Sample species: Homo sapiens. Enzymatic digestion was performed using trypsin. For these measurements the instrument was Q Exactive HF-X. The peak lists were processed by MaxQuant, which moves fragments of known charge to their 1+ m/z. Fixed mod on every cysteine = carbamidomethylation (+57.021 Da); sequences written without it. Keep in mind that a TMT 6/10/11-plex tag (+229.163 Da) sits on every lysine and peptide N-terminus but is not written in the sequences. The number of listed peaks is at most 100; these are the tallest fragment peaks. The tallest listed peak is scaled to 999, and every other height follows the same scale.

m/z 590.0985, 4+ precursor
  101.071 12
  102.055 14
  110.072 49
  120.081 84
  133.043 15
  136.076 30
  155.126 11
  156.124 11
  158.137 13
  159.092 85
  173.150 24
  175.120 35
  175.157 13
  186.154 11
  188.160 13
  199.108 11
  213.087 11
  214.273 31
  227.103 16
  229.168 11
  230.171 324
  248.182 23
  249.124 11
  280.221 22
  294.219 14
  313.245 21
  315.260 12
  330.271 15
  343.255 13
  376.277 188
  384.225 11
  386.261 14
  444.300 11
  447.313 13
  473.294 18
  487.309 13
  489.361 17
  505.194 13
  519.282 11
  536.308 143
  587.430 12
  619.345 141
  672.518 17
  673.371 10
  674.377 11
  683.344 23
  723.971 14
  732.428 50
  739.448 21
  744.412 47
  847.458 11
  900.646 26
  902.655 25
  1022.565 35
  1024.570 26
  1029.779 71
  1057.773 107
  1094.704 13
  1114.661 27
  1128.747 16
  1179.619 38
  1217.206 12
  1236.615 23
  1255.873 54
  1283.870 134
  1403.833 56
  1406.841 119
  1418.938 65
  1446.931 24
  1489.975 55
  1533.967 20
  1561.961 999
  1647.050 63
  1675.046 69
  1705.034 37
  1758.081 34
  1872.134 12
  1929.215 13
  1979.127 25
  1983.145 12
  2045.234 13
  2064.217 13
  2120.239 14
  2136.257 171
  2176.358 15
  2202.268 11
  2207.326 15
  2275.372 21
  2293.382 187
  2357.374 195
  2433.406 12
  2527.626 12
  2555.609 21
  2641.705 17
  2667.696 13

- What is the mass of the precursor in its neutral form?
  Multiplying (m/z − 1.00728) by 4 gives a neutral mass of 2356.365 Da.

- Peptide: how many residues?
  11 amino acid residues.

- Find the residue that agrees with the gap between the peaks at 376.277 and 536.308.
  Observed difference: 160.031. Matching residue: cysteine (C) with carbamidomethylation. Residue mass: 160.031.

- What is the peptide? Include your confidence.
  #1 KLKPEYDIM(+15.99)CK, high

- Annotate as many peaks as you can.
  102.055 -> E immonium, 133.043 -> C(cam) immonium, 136.076 -> Y immonium, 230.171 -> whole tag, 294.219 -> b1++, 376.277 -> y1, 505.194 -> internal PEYD, 519.282 -> y2-NH3, 536.308 -> y2, 587.430 -> b1, 619.345 -> y3-CH4SO, 672.518 -> a2, 683.344 -> y3, 723.971 -> b6++, 732.428 -> y4-CH4SO, 847.458 -> y5-CH4SO, 1029.779 -> a3, 1057.773 -> b3, 1236.615 -> y8-CH4SO, 1255.873 -> a5, 1283.870 -> b5, 1418.938 -> a6, 1446.931 -> b6, 1533.967 -> a7, 1561.961 -> b7, 1647.050 -> a8, 1675.046 -> b8, 1758.081 -> b9-CH4SO, 2357.374 -> precursor

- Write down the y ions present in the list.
  y1, y2 and y3.

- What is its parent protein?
  Obg-like ATPase 1 (OLA1, Q9NTK5), residues 178 to 188.

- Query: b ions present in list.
  b1, b3, b5, b6, b7 and b8.

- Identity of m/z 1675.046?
  The peak at m/z 1675.046 comes from b8, that is, the first 8 residues (KLKPEYDI), charge 1+.